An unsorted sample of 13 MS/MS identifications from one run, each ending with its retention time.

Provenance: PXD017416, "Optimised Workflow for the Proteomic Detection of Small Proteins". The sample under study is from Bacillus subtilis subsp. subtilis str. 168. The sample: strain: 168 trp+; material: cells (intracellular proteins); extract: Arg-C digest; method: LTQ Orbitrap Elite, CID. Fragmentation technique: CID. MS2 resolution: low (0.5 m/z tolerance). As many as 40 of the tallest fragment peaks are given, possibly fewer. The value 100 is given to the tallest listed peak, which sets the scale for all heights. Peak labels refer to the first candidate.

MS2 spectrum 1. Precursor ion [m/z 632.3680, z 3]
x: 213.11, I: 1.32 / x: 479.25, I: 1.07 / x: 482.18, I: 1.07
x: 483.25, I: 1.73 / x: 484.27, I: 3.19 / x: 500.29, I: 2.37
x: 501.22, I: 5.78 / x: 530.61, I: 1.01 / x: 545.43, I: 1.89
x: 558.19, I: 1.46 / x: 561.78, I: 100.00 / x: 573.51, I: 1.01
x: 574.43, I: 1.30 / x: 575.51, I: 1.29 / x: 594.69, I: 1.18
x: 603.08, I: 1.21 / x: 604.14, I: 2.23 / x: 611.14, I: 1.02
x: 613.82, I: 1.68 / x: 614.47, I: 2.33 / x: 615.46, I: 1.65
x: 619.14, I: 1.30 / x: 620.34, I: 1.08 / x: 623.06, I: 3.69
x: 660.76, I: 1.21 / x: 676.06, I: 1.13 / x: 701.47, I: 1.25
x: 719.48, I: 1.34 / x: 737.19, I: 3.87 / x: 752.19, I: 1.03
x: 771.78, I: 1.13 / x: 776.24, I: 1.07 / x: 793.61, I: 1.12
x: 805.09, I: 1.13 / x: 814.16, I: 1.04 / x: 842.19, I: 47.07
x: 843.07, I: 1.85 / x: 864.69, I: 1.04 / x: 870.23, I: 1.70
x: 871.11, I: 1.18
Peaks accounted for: 737.19 y14^2, 842.19 y16^2 +PL, 561.78 b11^2 or y16^3
Proposed sequence: VIPLGGENITKDISIGLR
Match confidence: 0.99
Not ruled out: n/a
Elution time: 46.1 minutes

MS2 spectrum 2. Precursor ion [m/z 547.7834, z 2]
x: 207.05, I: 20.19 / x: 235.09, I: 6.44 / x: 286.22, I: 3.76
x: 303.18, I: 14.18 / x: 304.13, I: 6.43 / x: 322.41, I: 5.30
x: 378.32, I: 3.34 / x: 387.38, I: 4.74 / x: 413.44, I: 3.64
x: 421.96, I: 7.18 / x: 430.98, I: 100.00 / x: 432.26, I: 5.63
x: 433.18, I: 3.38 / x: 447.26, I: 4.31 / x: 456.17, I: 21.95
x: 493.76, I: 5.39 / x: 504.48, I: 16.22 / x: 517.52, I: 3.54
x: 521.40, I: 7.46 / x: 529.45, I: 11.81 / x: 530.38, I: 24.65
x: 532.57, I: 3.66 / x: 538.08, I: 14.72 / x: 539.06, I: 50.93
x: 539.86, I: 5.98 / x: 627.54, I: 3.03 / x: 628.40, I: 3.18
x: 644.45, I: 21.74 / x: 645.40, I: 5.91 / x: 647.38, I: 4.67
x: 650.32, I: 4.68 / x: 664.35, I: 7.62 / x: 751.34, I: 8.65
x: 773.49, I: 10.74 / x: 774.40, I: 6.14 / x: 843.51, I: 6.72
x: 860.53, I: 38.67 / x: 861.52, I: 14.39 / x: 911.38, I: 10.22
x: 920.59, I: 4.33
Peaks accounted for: 303.18 y2 +QR, 530.38 y4 +VK, 644.45 y5 +N, 773.49 y6 +E, 387.38 y6^2, 860.53 y7 +S, 430.98 y7^2, 504.48 y8^2 +F, 235.09 b2 +SF, 664.35 b6, 920.59 b8 +KQ, 286.22 y2-NH3, 843.51 y7-NH3, 647.38 b6-NH3, 207.05 a2, 539.06 prec-H2O^2, 645.40 y5 isotope, 861.52 y7 isotope
Proposed sequence: SFSENVKQR
Match confidence: 0.99
Not ruled out: n/a
Elution time: 10.6 minutes

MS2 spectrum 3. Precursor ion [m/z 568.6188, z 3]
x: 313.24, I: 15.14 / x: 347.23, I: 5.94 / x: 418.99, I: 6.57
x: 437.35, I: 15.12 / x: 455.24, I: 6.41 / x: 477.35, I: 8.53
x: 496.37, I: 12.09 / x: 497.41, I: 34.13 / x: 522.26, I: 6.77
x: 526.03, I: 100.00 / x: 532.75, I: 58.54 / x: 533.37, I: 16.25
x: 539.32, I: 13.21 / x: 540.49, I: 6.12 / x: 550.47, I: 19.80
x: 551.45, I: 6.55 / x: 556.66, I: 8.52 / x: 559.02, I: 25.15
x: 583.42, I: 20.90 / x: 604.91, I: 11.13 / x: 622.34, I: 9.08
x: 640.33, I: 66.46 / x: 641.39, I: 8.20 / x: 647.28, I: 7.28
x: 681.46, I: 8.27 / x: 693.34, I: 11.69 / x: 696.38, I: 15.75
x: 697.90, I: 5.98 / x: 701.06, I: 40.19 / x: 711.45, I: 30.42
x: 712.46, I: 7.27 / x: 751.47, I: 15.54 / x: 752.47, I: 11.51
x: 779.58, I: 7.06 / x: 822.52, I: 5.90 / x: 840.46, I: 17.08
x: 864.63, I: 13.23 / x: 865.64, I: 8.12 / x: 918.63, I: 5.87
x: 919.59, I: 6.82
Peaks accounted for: 496.37 y4, 640.33 y6 +GS, 711.45 y7 +A, 840.46 y8 +E, 477.35 y9^2 +I, 696.38 y13^2, 313.24 b3 +KAL, 539.32 b5 +PE, 751.47 b7 +PD, 864.63 b8 +I, 497.41 b9^2 +E, 532.75 b10^2 +A, 604.91 b12^2 +GS, 697.90 b14^2 +GE, 622.34 y6-H2O, 693.34 y7-H2O, 822.52 y8-H2O, 526.03 y10-H2O^2, 522.26 b5-NH3, 583.42 y5 or y11^2, 540.49 b5 isotope, 641.39 y6 isotope, 712.46 y7 isotope, 865.64 b8 isotope
Proposed sequence: KALPEPDIEAGSGEYK
Match confidence: 0.99
Not ruled out: n/a
Elution time: 25.9 minutes

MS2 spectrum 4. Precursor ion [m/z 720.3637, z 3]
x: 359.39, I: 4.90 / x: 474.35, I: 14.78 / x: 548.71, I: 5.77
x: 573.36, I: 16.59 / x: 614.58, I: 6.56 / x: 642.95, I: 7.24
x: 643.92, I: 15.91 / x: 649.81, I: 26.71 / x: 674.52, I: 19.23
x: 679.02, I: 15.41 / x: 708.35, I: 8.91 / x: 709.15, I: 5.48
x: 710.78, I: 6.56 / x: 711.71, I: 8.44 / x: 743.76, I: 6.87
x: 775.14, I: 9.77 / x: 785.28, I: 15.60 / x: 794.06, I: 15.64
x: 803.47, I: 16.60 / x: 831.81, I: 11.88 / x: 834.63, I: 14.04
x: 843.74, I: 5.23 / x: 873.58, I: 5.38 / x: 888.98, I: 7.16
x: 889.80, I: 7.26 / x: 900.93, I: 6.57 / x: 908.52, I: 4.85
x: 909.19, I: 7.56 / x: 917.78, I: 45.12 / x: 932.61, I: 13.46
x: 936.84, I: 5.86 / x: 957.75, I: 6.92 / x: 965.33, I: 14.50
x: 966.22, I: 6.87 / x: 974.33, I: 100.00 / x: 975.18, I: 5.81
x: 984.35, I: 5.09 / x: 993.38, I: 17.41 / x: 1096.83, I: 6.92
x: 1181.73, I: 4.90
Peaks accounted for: 359.39 y3 +AIR, 474.35 y4 +D, 573.36 y5 +V, 674.52 y6 +T, 803.47 y7 +E, 932.61 y8 +E, 775.14 y13^2, 831.81 y14^2 +I, 888.98 y15^2 +D, 917.78 y16^2 +G, 974.33 y17^2 +I, 649.81 y17^3, 1096.83 b10, 614.58 b11^2 +M, 679.02 b12^2 +E, 743.76 b13^2 +E, 794.06 b14^2 +T, 843.74 b15^2 +V, 900.93 b16^2 +D, 936.84 b17^2 +A, 993.38 b18^2 +I, 908.52 y16-H2O^2, 834.63 b15-H2O^2
Proposed sequence: VIIGDINKDQMEETVDAIR
Match confidence: 0.90
Not ruled out: n/a
Elution time: 43.1 minutes

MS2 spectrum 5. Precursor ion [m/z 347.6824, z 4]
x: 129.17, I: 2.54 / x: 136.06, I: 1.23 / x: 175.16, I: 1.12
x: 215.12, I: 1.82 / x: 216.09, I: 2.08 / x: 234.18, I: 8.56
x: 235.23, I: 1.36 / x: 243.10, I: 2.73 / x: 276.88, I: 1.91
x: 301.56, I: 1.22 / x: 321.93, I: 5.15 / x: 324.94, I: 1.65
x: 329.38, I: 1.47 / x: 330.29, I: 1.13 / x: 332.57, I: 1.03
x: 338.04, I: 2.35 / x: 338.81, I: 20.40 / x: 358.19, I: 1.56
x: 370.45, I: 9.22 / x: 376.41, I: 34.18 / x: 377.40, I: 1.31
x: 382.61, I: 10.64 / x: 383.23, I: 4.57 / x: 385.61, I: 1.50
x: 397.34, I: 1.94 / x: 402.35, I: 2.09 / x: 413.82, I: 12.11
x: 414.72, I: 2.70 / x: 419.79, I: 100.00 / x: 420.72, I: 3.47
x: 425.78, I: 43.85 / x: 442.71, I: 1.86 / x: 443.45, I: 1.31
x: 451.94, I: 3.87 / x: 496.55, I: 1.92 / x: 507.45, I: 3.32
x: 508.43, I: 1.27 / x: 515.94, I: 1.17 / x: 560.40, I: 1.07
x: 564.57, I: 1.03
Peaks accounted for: 234.18 y2 +SK, 338.04 y5^2 +DYY, 402.35 y6^2 +K, 451.94 y7^2 +V, 382.61 y9^3 +DK, 425.78 y10^3 +E, 243.10 b2 +IE, 129.17 y1-H2O, 216.09 y2-H2O, 419.79 y10-H2O^3
Proposed sequence: IEDKVKDYYSK
Match confidence: 0.99
Not ruled out: n/a
Elution time: 16.6 minutes

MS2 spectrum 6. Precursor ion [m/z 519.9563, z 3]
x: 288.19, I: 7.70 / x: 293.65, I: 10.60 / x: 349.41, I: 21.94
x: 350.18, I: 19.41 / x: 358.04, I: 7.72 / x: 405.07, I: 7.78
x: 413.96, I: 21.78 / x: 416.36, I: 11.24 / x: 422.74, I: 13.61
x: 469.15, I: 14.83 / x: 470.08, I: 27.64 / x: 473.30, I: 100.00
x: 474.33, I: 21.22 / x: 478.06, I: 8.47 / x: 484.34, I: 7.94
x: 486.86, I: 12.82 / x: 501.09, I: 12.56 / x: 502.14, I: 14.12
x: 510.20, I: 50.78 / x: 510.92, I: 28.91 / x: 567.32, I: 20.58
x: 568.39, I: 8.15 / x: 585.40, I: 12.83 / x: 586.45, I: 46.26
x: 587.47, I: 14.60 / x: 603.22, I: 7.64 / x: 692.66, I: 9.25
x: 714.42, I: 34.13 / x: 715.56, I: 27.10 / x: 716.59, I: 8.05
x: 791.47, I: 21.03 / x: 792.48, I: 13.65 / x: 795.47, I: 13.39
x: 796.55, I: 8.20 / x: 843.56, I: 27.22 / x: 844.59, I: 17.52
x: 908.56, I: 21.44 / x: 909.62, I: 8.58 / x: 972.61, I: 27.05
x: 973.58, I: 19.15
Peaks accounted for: 288.19 y2 +IR, 416.36 y3 +K, 473.30 y4 +G, 586.45 y5 +L, 484.34 b4, 585.40 b5 +T, 714.42 b6 +E, 843.56 b7 +E, 972.61 b8 +E, 486.86 b8^2, 692.66 b12^2, 567.32 b5-H2O, 474.33 y4 isotope, 587.47 y5 isotope
Proposed sequence: VRDLTEEELGKIR
Match confidence: 0.99
Not ruled out: n/a
Elution time: 25.5 minutes

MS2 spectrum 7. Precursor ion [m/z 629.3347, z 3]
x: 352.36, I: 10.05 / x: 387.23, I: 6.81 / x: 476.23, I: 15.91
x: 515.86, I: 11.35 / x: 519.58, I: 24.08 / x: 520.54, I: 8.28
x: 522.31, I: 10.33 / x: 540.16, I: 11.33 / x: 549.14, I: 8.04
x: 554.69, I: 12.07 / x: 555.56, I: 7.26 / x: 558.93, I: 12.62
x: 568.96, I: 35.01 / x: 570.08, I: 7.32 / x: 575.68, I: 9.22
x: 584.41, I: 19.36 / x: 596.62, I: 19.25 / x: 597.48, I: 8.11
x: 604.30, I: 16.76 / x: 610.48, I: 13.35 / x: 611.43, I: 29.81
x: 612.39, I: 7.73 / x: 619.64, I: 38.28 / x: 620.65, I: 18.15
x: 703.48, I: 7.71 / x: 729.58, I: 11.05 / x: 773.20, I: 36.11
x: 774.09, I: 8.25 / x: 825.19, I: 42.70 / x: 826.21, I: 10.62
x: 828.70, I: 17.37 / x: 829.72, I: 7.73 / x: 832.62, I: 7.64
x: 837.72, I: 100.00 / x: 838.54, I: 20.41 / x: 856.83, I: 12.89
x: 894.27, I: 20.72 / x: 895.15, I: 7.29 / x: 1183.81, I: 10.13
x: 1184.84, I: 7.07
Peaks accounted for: 476.23 y4, 604.30 y5 +K, 703.48 y6 +V, 352.36 y6^2, 832.62 y7 +E, 729.58 y13^2, 773.20 y14^2 +S, 515.86 y14^3, 837.72 y15^2 +E, 894.27 y16^2 +L, 596.62 y16^3, 1183.81 b11, 856.83 b16^2, 1184.84 b11 isotope
Proposed sequence: VLESGERVALEVKEGDR
Match confidence: 0.99
Not ruled out: n/a
Elution time: 26.2 minutes

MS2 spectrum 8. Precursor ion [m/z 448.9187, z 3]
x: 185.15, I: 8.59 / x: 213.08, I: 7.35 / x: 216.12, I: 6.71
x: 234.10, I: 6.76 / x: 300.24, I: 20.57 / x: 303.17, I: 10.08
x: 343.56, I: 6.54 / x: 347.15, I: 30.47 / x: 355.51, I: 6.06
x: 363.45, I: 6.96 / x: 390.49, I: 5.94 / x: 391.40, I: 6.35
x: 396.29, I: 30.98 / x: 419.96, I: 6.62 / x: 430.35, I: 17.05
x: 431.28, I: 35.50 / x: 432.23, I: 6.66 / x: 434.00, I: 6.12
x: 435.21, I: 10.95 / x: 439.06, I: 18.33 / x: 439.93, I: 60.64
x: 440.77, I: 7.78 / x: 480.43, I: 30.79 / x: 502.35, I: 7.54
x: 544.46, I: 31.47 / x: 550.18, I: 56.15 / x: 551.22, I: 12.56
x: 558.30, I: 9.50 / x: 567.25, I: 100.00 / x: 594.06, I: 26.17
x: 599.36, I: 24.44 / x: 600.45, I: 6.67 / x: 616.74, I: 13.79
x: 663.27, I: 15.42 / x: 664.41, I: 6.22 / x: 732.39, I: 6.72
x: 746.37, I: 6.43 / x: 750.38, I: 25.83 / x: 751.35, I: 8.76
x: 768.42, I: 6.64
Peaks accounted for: 303.17 y3 +AGR, 431.28 y4 +K, 216.12 y4^2, 502.35 y5 +A, 599.36 y6 +P, 300.24 y6^2, 343.56 y7^2 +S, 480.43 y9^2 +C(cam)L, 544.46 y10^2 +K, 363.45 y10^3, 594.06 y11^2 +V, 396.29 y11^3, 746.37 b7, 432.23 y4 isotope, 600.45 y6 isotope
Proposed sequence: SAVKC(cam)LSPAKAGR
Match confidence: 0.99
Not ruled out: n/a
Elution time: 9.6 minutes

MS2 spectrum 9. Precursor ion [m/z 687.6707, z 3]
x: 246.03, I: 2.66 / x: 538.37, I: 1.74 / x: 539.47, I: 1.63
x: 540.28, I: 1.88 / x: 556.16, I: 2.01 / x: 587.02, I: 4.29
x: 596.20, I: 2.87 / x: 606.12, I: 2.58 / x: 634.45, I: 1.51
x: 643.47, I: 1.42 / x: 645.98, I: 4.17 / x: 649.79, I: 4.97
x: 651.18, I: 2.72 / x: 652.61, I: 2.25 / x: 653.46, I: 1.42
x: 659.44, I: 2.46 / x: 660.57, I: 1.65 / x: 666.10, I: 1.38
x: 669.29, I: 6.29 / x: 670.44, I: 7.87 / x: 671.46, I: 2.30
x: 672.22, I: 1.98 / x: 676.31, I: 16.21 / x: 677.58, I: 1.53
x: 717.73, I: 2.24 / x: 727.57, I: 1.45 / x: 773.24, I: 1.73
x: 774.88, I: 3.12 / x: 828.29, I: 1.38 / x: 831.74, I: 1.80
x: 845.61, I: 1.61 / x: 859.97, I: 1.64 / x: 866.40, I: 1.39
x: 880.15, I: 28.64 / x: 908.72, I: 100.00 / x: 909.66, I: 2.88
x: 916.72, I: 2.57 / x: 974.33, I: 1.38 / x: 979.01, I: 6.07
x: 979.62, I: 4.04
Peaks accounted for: 596.20 y11^2, 774.88 y14^2 +DEL, 880.15 y16^2 +PL, 908.72 y17^2 +G, 606.12 y17^3, 649.79 y18^3 +M, 246.03 b2 +NM, 670.44 y7-H2O, 671.46 y7-H2O isotope
Proposed sequence: NMGPLDELLQMMPGAGKMK
Match confidence: 0.99
Not ruled out: n/a
Elution time: 63.4 minutes

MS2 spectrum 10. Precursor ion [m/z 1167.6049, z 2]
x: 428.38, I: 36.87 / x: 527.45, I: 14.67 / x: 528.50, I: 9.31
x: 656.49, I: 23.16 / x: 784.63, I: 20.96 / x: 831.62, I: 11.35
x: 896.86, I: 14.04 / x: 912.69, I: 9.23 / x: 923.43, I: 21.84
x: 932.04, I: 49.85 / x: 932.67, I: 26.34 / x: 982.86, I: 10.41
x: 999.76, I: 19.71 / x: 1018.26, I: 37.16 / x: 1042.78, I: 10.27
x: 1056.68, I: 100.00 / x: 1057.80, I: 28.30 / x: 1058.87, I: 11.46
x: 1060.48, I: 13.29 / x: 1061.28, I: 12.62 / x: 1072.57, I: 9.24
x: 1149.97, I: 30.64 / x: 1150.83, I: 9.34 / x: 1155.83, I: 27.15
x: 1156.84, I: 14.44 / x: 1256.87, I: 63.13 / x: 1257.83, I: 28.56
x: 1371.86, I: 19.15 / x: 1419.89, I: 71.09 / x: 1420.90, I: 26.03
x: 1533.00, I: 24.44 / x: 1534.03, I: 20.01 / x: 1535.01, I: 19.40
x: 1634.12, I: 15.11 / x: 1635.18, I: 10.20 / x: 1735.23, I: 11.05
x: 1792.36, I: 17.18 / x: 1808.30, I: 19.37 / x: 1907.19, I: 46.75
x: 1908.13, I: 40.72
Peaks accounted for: 428.38 y4, 527.45 y5 +V, 656.49 y6 +E, 784.63 y7 +K, 912.69 y8 +Q, 999.76 y9 +S, 1056.68 y10 +G, 1155.83 y11 +V, 1256.87 y12 +T, 1419.89 y13 +Y, 1533.00 y14 +L, 1634.12 y15 +T, 1735.23 y16 +T, 896.86 y17^2 +G, 932.04 y18^2 +A, 1018.26 y20^2 +GD, 1907.19 b19, 1057.80 y10 isotope, 1156.84 y11 isotope, 1257.83 y12 isotope, 1420.90 y13 isotope, 1534.03 y14 isotope, 1635.18 y15 isotope, 1908.13 b19 isotope
Proposed sequence: SLVGDAGTTLYTVGSQKEVPGVR
Match confidence: 0.90
Not ruled out: n/a
Elution time: 40.6 minutes

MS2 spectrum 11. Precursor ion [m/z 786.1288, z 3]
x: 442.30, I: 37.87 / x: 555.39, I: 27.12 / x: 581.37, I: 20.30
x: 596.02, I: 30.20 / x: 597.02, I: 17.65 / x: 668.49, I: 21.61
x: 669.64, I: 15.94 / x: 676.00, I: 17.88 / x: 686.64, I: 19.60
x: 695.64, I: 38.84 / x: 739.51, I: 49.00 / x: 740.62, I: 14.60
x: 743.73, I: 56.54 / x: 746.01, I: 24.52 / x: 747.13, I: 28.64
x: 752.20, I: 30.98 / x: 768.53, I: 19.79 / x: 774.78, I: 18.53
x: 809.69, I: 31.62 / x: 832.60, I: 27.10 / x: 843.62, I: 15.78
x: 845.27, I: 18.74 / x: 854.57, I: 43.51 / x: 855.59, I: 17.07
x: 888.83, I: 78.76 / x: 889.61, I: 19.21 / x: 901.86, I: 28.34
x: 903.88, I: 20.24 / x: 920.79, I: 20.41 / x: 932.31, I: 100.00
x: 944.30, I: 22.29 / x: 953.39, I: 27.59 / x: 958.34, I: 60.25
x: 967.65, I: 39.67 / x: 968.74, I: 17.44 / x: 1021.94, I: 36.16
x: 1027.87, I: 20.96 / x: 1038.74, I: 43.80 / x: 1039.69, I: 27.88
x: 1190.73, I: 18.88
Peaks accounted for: 442.30 y4, 555.39 y5 +I, 668.49 y6 +L, 739.51 y7 +A, 854.57 y8 +D, 967.65 y9 +I, 1038.74 y10 +A, 888.83 y17^2, 953.39 y18^2 +E, 1021.94 y19^2 +H, 743.73 y21^3 +SV, 581.37 b5, 1190.73 b11, 596.02 b11^2, 695.64 b13^2 +KA, 752.20 b14^2 +I, 809.69 b15^2 +D, 845.27 b16^2 +A, 901.86 b17^2 +L, 958.34 b18^2 +I, 944.30 y18-H2O^2, 686.64 b13-H2O^2, 740.62 y7 isotope, 855.59 y8 isotope, 968.74 y9 isotope, 1039.69 y10 isotope
Proposed sequence: KSVHEPLQTGIKAIDALIPIGR
Match confidence: 0.99
Not ruled out: n/a
Elution time: 50.5 minutes

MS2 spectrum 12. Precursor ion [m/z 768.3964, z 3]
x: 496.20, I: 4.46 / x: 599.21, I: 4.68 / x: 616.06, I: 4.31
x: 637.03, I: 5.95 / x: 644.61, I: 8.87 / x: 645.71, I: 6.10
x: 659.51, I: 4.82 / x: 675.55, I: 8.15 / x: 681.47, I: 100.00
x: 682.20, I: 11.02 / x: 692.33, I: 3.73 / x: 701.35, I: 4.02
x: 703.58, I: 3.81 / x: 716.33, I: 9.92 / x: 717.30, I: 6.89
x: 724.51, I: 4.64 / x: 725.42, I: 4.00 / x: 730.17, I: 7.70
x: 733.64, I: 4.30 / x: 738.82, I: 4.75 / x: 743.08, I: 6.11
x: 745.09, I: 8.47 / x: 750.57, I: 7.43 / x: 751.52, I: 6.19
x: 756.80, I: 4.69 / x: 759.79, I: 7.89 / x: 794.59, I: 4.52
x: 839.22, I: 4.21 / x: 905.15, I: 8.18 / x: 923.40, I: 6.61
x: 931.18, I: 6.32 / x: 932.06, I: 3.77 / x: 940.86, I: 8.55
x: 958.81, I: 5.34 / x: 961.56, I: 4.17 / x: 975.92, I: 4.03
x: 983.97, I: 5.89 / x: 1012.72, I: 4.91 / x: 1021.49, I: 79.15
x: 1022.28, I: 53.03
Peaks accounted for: 496.20 y4, 716.33 y6 +GY, 644.61 y12^2, 1021.49 y19^2, 681.47 y19^3, 637.03 b12^2, 794.59 b15^2 +ADE
Proposed sequence: YVPVMLLSIGKAADEGYASYR
Match confidence: 0.99
Not ruled out: n/a
Elution time: 50.7 minutes

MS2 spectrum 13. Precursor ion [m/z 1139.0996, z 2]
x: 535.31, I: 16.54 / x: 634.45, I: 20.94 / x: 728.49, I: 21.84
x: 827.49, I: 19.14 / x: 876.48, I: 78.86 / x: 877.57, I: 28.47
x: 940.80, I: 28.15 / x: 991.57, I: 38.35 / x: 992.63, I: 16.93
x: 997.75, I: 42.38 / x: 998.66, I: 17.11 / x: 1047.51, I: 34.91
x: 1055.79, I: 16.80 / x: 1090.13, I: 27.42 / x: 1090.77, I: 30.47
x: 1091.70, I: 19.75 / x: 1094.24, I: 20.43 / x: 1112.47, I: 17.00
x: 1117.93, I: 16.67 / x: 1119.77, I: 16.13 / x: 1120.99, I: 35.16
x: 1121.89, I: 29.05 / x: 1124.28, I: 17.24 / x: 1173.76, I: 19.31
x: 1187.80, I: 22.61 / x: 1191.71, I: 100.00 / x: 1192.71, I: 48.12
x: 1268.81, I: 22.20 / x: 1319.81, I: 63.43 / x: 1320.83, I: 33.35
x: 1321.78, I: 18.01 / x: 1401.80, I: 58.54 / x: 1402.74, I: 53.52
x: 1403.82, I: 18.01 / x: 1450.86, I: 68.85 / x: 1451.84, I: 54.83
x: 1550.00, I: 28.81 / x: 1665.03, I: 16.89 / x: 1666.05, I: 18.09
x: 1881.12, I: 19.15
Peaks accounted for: 535.31 y5, 634.45 y6 +V, 876.48 y8 +EI, 991.57 y9 +D, 1090.77 y10 +V, 1191.71 y11 +T, 1319.81 y12 +K, 1450.86 y13 +M, 1550.00 y14 +V, 1665.03 y15 +D, 1881.12 y17 +SE, 997.75 y18^2 +L, 1047.51 y19^2 +V, 728.49 b7, 827.49 b8 +V, 1187.80 b11 +MKT, 1401.80 b13 +VD, 1173.76 y11-H2O, 1268.81 b12-H2O, 877.57 y8 isotope, 992.63 y9 isotope, 1091.70 y10 isotope, 1192.71 y11 isotope, 1320.83 y12 isotope, 1402.74 b13 isotope, 1451.84 y13 isotope, 1666.05 y15 isotope
Proposed sequence: LAVLSEDVMKTVDEIVESTAK
Match confidence: 0.99
Not ruled out: n/a
Elution time: 67.6 minutes